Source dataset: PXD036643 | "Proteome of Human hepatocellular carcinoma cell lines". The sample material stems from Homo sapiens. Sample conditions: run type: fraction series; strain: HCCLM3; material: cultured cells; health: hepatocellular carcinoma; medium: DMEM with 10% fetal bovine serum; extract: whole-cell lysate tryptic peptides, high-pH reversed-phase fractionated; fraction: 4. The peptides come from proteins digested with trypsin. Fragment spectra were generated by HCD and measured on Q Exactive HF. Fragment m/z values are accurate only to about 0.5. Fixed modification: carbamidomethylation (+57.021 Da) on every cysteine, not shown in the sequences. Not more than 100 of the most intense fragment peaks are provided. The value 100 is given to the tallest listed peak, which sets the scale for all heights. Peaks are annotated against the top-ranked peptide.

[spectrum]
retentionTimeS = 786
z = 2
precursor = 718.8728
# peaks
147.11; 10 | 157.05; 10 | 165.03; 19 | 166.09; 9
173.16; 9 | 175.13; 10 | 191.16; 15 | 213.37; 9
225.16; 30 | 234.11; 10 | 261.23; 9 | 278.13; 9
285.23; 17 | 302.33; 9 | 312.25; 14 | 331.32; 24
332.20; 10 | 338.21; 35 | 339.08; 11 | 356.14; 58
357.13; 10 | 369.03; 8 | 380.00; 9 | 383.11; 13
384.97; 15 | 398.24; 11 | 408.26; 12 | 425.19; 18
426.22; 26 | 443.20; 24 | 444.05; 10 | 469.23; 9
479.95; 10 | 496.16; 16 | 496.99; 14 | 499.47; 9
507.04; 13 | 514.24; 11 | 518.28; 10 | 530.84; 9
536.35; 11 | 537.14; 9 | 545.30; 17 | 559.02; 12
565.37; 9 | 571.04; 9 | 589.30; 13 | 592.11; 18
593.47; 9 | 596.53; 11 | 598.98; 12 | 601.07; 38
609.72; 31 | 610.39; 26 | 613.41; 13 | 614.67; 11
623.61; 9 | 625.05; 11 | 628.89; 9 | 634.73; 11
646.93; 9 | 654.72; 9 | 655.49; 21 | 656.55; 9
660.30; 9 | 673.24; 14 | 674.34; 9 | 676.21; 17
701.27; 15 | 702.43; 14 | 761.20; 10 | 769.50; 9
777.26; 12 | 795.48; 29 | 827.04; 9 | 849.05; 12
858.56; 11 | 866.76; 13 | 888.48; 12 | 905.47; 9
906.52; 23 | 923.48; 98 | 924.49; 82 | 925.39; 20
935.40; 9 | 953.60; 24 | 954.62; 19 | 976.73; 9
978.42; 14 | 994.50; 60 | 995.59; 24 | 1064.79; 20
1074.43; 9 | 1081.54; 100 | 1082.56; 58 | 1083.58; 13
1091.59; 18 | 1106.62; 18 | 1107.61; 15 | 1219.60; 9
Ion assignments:
y1 +K 147.11
y2 +S 234.11
y3 +P 331.32
y6 +PAN 613.41
y7 +R 769.50
y9 +PG 923.48
y10 +A 994.50
y11 +S 1081.54
y12(2+) +H 609.72
b3 +AFH 356.14
b4 +S 443.20
b5 +A 514.24
b11 1106.62
y9-H2O 905.47
b3-H2O 338.21
b4-H2O 425.19
b5-H2O 496.16
a2 191.16
b3 13C 357.13
y10 13C 995.59
y11 13C 1082.56
b11 13C 1107.61
ID: AFHSAPGRPANPSK (prob. 99%)
PTMs: none | Elemental formula: C63H97N21O18 | Calculated monoisotopic mass: 1435.7320 Da | Error: -0.7 ppm | Matched intensity: 38% | Backbone bonds with an ion: 9 of 13 | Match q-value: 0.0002 | Species: Homo sapiens | Order taken from the database: A1-F2, P6-G7, P9-N11